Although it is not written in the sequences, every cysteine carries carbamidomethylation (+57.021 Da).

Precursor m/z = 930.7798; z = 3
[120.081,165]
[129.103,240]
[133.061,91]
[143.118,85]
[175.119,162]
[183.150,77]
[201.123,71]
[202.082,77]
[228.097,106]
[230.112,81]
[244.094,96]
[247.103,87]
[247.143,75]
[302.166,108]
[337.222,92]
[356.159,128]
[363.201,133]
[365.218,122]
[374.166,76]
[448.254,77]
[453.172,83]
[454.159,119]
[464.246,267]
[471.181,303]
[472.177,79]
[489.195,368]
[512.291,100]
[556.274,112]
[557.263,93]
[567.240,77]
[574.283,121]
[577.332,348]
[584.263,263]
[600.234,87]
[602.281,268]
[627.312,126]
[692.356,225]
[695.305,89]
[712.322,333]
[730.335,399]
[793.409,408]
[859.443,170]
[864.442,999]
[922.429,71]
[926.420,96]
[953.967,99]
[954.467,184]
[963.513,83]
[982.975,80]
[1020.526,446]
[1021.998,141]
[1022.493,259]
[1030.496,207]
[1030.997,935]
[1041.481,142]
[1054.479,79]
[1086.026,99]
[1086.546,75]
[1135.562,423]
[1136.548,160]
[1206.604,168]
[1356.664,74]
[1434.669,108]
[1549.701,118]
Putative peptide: SGTQDIQPGPLFN(deam)NNADGVATDITSTR
Confidence in the match: fair
Other contenders: SGTQDIQPGPLFNN(deam)NADGVATDITSTR - speculative; SGTQDIQPGPLFNNN(deam)ADGVATDITSTR - speculative
Localization is not certain.
Protein: Zinc finger CCCH-type antiviral protein 1 (ZC3HAV1, Q7Z2W4)
Residues: 417-443
Marked peaks (best match): 120.081 (F immonium); 175.119 (y1); 228.097 (b3-H2O); 230.112 (internal TQ); 244.094 (internal QD); 356.159 (b4-H2O); 363.201 (y3); 365.218 (internal PGPL); 374.166 (b4); 464.246 (y4); 471.181 (b5-H2O); 489.195 (b5); 512.291 (internal PGPLF); 574.283 (a6); 577.332 (y5); 584.263 (b6-H2O); 602.281 (b6); 627.312 (internal PGPLFN(deam)); 692.356 (y6); 712.322 (b7-H2O); 730.335 (b7); 793.409 (y7); 864.442 (y8); 953.967 (y18 2+); 954.467 (y18 2+ isotope); 963.513 (y9); 1020.526 (y10); 1021.998 (y20-H2O 2+); 1022.493 (y20-NH3 2+); 1030.997 (y20 2+); 1086.026 (y21-H2O 2+); 1135.562 (y11); 1206.604 (y12); 1356.664 (b13); 1434.669 (y14); 1549.701 (y15)

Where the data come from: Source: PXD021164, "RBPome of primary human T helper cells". Taxonomy: Homo sapiens. Sample details: material: CD4+ T helper cells (TH0 culture); treatment: UV crosslinking; extract: oligo-dT RNA interactome capture eluate, RNase treated. For digestion, trypsin was used. Acquired on Q Exactive HF with HCD.